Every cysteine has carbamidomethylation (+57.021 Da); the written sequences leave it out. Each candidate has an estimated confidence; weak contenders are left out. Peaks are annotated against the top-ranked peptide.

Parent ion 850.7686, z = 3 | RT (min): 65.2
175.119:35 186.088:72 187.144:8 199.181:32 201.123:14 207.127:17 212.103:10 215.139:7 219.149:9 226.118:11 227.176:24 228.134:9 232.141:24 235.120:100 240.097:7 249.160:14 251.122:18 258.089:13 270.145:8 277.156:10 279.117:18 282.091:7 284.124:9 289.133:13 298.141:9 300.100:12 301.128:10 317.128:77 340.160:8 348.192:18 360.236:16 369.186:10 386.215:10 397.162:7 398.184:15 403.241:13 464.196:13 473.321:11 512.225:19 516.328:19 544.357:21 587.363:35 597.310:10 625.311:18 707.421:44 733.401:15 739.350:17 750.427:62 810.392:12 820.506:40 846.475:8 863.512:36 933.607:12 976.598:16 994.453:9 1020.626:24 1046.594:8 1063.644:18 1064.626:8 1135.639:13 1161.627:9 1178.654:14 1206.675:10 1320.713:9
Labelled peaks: nothing assigned
Possible peptides: no confident match
Precursor neutral mass: 2549.284 Da

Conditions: The proteins underwent trypsin digestion. Precursor fragmentation: HCD.